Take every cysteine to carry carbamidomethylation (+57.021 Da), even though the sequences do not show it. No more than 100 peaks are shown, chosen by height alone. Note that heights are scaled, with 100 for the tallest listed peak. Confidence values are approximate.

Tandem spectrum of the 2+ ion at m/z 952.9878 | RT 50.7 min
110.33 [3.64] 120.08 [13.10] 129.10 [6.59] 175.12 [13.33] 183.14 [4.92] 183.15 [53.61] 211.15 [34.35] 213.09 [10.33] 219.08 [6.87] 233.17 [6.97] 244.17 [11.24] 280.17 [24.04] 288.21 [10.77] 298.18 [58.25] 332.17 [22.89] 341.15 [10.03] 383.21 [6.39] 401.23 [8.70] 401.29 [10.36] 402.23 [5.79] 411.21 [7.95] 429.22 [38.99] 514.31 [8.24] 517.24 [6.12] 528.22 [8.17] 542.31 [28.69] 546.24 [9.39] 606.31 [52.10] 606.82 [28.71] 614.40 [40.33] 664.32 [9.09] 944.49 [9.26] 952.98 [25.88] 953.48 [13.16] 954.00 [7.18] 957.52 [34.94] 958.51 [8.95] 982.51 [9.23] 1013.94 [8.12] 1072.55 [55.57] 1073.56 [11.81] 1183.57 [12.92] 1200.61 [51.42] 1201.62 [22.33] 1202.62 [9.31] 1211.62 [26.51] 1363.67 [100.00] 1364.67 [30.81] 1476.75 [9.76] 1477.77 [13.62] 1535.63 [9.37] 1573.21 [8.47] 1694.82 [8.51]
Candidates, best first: {"PISMLYQDNNDNVILR": 0.99}
Modified residues: none
Elemental formula: C82H133N23O27S
Calculated mass: 1903.9462 Da
Species: Homo sapiens
Precursor neutral mass: 1903.961 Da
Ion assignments:
- 175.12: y1
- 183.15: a2
- 211.15: b2
- 219.08: internal-SM
- 280.17: b3-H2O
- 288.21: y2
- 298.18: b3
- 332.17: internal-ISM
- 401.23: a4
- 401.29: y3
- 411.21: b4-H2O
- 429.22: b4
- 514.31: a5
- 542.31: b5
- 614.40: y5
- 957.52: y8
- 1072.55: y9
- 1073.56: y9 isotope
- 1183.57: y10-NH3
- 1200.61: y10
- 1201.62: y10 isotope
- 1202.62: y10 2nd isotope
- 1363.67: y11
- 1364.67: y11 isotope
- 1476.75: y12
- 1694.82: y14

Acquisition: The sample was sourced from Homo sapiens. Fragmentation was done with HCD.